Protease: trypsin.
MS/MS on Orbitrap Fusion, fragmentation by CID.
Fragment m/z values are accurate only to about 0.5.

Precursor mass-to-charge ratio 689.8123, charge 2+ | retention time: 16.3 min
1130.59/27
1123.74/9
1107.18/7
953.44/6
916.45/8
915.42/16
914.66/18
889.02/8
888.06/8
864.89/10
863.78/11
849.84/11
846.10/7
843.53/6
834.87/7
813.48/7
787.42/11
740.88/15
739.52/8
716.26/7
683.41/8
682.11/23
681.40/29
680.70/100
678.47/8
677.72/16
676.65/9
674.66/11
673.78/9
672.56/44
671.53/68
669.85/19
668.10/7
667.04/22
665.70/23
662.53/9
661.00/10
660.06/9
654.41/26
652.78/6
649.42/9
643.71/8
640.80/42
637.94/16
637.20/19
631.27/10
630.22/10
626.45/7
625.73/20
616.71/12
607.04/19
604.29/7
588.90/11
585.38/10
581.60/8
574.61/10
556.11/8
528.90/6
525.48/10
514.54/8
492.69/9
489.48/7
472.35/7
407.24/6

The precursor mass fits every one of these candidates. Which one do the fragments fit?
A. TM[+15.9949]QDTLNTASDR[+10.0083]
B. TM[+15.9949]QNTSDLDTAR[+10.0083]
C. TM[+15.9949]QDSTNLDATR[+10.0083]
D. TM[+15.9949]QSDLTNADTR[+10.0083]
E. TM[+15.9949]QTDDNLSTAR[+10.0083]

B
Per candidate, the matched b and y ions number 2 for A, 6 for B, 4 for C, 3 for D and 3 for E.

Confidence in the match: highly likely
Fragment matches: [(472.35, "y4+"), (585.38, "y5+"), (680.70, "parent-H2O++"), (683.41, "y6-NH3+"), (787.42, "y7+"), (1130.59, "y10+")]